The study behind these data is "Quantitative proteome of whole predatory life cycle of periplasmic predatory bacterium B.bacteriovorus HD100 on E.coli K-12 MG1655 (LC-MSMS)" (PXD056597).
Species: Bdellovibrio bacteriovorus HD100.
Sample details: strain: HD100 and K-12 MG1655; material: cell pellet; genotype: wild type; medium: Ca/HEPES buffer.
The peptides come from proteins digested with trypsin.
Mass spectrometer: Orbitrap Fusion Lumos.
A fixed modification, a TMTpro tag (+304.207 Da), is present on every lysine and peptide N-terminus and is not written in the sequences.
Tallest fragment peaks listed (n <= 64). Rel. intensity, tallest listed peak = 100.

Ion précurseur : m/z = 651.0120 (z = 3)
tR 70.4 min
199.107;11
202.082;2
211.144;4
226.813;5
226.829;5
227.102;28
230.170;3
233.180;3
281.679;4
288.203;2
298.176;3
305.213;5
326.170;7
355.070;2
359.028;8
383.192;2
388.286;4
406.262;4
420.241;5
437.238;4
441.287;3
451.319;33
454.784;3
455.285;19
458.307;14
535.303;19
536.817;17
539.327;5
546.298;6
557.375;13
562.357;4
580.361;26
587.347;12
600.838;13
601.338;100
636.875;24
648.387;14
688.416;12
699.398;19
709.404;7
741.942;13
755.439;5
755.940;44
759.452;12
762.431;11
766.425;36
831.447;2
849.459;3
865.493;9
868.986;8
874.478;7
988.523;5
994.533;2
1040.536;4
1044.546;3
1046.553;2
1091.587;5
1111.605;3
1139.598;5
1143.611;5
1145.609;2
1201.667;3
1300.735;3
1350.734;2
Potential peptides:
1) TELNSNNDAMVGILR - 99%
Theoretical neutral mass: 1950.0165 Da; Explained intensity: 18%; Bond coverage: 12 of 14; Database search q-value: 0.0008; Organism: Bdellovibrio bacteriovorus; Precursor neutral mass: 1950.014 Da; Order taken from the database: G12-I13, L14-R15
Ions assigned: 288.203: y2 | 458.307: y4 | 557.375: y5 | 688.416: y6 | 759.452: y7 | 874.478: y8 | 988.523: y9 | 406.262: b1 | 535.303: b2 | 648.387: b3 | 762.431: b4 | 849.459: b5 | 831.447: b5-H2O | 305.213: tag ion
Probably co-isolated: DGKYEVPLPEVGEEK/4 at m/z 651.12, with 451.319: y1 | 580.361: y2 | 709.404: y3 | 766.425: y4 | 865.493: y5 | 994.533: y6 | 1091.587: y7 | 1201.667: b5 | 1300.735: b6